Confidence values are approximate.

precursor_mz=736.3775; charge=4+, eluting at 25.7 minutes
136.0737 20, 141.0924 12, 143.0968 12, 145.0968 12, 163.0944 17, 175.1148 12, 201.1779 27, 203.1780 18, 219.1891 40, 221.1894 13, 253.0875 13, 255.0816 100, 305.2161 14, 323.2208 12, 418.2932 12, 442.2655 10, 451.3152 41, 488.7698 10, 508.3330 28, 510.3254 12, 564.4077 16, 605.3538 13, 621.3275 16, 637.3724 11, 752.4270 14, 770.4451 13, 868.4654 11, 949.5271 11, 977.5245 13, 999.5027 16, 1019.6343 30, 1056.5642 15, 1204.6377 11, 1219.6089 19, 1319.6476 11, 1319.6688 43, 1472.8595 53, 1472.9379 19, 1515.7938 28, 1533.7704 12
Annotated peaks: 451.3152 [y1]; 508.3330 [y2]; 637.3724 [y3]; 442.2655 [b1]; 488.7698 [b6++]; 1204.6377 [b8]; 1319.6476 [b9]; 1533.7704 [b11]; 1515.7938 [b11-H2O]; 136.0737 [immonium Y]
Candidate peptides:
- (itraq8)-HYGVTNVEDITLVEDSNDEGK(itraq8) - highly likely
Mods: an iTRAQ 8-plex tag on the N-terminus and an iTRAQ 8-plex tag on K21
Chemical formula: C112[13C]14H200N32[15N]2O46
Theoretical neutral mass: 2941.4766 Da
Matched intensity: 22%
Bonds covered: 8 of 20
Neutral mass: 2941.481 Da
Residues whose order the peaks leave open: Y2-N6, V7-E8, I10-T11, L12-D18

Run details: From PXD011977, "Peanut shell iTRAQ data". Taxon: Arachis hypogaea. Proteins were proteolysed with trypsin. Instrument = TripleTOF 5600.